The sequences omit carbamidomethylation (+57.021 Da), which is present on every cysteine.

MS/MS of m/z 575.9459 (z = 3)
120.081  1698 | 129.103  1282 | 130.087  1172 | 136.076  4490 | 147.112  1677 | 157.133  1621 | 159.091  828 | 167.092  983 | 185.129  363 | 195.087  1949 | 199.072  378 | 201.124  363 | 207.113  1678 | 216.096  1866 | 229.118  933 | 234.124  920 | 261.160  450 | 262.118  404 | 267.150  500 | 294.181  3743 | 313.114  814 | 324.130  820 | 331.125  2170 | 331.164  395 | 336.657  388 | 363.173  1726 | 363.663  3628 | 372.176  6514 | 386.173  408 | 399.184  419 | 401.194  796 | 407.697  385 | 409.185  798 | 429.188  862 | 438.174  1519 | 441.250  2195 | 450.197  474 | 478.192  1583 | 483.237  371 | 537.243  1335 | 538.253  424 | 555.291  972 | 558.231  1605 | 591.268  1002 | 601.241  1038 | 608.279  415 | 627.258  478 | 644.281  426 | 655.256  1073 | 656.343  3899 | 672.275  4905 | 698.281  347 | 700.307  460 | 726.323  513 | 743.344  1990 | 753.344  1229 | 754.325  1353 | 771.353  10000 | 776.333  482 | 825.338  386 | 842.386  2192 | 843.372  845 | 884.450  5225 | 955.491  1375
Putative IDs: {"AYGHENVALDTNFFK": "99%"}
PTMs: none | Theoretical neutral mass: 1724.8158 Da | Precursor mass error: +0.0 ppm | Backbone bonds with an ion: 10 of 14 | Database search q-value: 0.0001 | Taxon: Dreissena polymorpha | Precursor neutral mass: 1724.816 Da
Annotated peaks:
F immonium	120.081
y1-H2O	129.103
y1-NH3	130.087
Y immonium	136.076
y1	147.112
internal AL-CO	157.133
internal GH-CO	167.092
internal AL	185.129
internal GH	195.087
internal LD-CO	201.124
a2	207.113
internal TN	216.096
internal LD	229.118
internal NF-CO	234.124
internal NF	262.118
y2	294.181
internal DTN-H2O	313.114
internal GHE	324.130
internal DTN	331.125
b7 2+	386.173
a4	401.194
internal NFF	409.185
b4	429.188
internal GHEN	438.174
y3	441.250
internal DTNF	478.192
y4	555.291
b5	558.231
a6	644.281
b6-NH3	655.256
y5	656.343
b6	672.275
a7	743.344
b7-NH3	754.325
b7	771.353
b8	842.386
y7	884.450
y8	955.491

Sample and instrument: Source species: Dreissena polymorpha. Proteins were cut into peptides with trypsin. Measured on Q Exactive HF.